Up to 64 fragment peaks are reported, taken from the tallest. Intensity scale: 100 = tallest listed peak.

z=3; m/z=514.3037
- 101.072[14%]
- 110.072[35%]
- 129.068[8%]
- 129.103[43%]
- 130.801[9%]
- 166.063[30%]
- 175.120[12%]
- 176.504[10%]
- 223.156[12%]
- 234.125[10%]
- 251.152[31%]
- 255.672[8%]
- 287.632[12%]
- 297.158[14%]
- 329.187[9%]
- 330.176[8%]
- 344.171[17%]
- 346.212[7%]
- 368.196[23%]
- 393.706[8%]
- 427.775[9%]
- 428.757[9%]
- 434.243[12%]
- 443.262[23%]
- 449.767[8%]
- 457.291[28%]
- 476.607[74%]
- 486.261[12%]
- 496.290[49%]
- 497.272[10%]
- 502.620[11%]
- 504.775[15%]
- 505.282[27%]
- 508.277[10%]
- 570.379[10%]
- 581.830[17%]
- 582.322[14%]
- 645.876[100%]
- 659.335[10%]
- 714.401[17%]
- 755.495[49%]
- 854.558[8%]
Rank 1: IHGGGQHVGKIPGRK
Certainty: 0.90
Alternatives: none
Calculated monoisotopic mass: 1539.8746 Da; Precursor mass error: +9.5 ppm; Intensity explained: 57%; Bond coverage: 6 of 14; Protein: UvrB/UvrC protein (DEACI_0690, A0A8S0WW49); Taxon: Acididesulfobacillus acetoxydans; Observed mass: 1539.889 Da; Order taken from the database: G3-H7, G9-K10, P12-K15
Fragment annotation: Imm-Q (101.072), Imm-H (110.072), y1-18 (129.103), a2 (223.156), b2 (251.152), b7^2 (344.171), b8^2 (393.706), y8^2 (427.775), y4 (457.291), y14^3 (476.607), b10^2 (486.261), y5 (570.379), b12-18^2 (582.322), y13^2 (645.876), y14^2 (714.401), y7 (755.495), y8 (854.558)

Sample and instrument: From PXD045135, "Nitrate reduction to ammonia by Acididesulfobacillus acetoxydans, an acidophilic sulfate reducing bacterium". The sample is from Acididesulfobacillus acetoxydans. Sample conditions: strain: DSM 29876; material: cells; medium: anoxic basal medium with glycerol and yeast extract; time: mid-exponential phase; treatment: sulfate as electron acceptor (20 mM sulfate). The protease here was trypsin. Instrument = Orbitrap Exploris 480; fragmentation = HCD.